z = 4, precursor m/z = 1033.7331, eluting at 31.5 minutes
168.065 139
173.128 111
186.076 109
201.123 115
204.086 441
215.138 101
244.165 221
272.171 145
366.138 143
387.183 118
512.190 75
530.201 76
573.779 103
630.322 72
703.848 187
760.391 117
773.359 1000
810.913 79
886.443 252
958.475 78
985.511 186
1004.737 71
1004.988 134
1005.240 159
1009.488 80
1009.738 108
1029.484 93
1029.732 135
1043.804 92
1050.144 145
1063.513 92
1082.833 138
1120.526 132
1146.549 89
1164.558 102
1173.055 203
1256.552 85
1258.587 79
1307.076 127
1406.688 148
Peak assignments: 244.165 (y2 +PK), 773.359 (y7), 387.183 (y7^2+), 886.443 (y8 +I), 985.511 (y9 +V), 1173.055 (y22^2+), 1256.552 (y23^2+ +S[Phospho]), 1307.076 (y24^2+ +T), 201.123 (b2 +VT), 1063.513 (b10), 1164.558 (b11 +T), 1406.688 (b13 +LE), 703.848 (b13^2+), 760.391 (b14^2+ +I), 810.913 (b15^2+ +T), 1082.833 (b30^3+), 1120.526 (b31^3+ +I), 1146.549 (b11-18), 573.779 (b11-18^2+), 630.322 (b12-18^2+), 173.128 (a2), 1029.484 (prec-17^4+), 215.138 (int(TL)), 530.201 (int(PNC[Carbamidomethyl]GT)), 1029.732 (prec-17^4+ isotope)
Leading candidate: VTPDHVQNTATLEITS[Phospho]PTTESPHSYTSTAVIPNC[Carbamidomethyl]GTPK
Match confidence: 0.55
Lower-ranked matches: VTPDHVQNTATLEITSPTTES[Phospho]PHSYTSTAVIPNC[Carbamidomethyl]GTPK (0.10); VTPDHVQNTATLEITSPTTESPHSY[Phospho]TSTAVIPNC[Carbamidomethyl]GTPK (0.05)
Too few site-determining ions to place the modification firmly.
Neutral mass: 4130.903 Da

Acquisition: Enzymatic digestion was performed using trypsin. Fragmentation | HCD.